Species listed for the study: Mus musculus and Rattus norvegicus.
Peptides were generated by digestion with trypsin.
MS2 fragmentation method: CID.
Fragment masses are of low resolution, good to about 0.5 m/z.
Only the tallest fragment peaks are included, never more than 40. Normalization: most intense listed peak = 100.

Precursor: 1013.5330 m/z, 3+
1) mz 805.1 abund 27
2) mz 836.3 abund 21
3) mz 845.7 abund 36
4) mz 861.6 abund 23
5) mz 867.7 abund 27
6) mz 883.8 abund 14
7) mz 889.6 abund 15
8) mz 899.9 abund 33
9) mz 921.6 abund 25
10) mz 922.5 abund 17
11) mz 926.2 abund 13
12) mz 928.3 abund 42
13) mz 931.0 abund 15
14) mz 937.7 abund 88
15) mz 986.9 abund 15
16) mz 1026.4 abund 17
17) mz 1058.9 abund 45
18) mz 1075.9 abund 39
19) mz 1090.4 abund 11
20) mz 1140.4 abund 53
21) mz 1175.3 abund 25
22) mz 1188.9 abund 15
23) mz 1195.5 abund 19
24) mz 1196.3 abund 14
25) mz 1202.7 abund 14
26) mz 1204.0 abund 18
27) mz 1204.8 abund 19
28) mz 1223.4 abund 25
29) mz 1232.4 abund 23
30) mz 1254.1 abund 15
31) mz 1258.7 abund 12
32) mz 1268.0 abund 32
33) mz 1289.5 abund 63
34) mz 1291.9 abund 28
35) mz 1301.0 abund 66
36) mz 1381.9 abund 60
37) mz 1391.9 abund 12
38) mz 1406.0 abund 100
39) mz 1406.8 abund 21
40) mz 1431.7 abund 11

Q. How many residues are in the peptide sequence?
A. 27 residues.

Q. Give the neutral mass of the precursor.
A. Computed: 3037.577 Da. Method: (m/z − 1.00728) × 3.

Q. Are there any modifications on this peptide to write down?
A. No reportable modification.

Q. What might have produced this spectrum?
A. YLGQGLQYGSFTDLRHPTDLLSHPLPL
Match confidence: 0.99

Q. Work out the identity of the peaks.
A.
805.1	y14^2
867.7	b23^3
889.6	y8
899.9	b24^3
921.6	y25^3
937.7	b25^3
986.9	y17^2
1058.9	y19^2
1075.9	b19^2
1140.4	y20^2
1188.9	b21^2
1202.7	y11
1204.0	y21^2
1232.4	b22^2
1289.5	y23^2
1301.0	b23^2
1381.9	y25^2
1406.0	b25^2

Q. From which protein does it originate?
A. Protein bassoon (Bsn, O88737, Mus musculus), residues 2037 to 2063.

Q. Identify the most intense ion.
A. m/z 1406.0, ion b25^2, the first 25 residues (YLGQGLQYGSFTDLRHPTDLLSHPL), charge 2+.